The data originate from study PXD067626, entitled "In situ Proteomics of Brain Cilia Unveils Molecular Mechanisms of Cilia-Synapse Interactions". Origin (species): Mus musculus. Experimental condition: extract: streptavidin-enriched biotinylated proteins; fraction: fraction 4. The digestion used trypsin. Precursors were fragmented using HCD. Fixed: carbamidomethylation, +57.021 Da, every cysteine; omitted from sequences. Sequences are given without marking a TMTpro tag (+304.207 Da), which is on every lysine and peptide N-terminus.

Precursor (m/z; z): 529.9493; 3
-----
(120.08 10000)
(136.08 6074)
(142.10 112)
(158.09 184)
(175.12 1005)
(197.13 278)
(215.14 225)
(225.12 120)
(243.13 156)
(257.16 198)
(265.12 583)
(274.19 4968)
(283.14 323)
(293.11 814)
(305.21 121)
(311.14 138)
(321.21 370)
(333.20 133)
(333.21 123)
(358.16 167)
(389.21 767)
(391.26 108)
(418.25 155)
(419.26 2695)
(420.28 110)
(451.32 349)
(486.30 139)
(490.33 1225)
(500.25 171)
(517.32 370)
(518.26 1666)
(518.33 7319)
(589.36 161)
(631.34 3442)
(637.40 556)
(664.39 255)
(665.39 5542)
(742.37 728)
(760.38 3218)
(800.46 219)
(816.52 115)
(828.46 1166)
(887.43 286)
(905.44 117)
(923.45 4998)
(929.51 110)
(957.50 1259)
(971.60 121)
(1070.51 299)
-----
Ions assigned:
ion	m/z
F immonium	120.08
Y immonium	136.08
y1-NH3+	158.09
y1+	175.12
internal-EL-CO	215.14
internal-EL-H2O	225.12
internal-EL	243.13
y2-NH3+	257.16
internal-YE-CO	265.12
y2+	274.19
internal-FY-CO	283.14
internal-YE	293.11
cleaved tag	305.21
internal-FY	311.14
internal-LED	358.16
y3+	389.21
a1+	391.26
b1+	419.26
a2+	490.33
y4-H2O+	500.25
y4+	518.26
b2+	518.33
y5+	631.34
a3+	637.40
b3+	665.39
y6-H2O+	742.37
y6+	760.38
a4+	800.46
b4+	828.46
y7-H2O+	905.44
y7+	923.45
a5+	929.51
b5+	957.50
y8+	1070.51
Sequence: NVFYELEDVR
Probability: 0.99
Mods: only the fixed ones; Elemental formula: C66[13C]7H111N15[15N]2O22; Share of listed intensity explained: 95%; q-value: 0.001; From protein: SRC kinase signaling inhibitor 1 (Srcin1, Q9QWI6); Observed mass: 1586.826 Da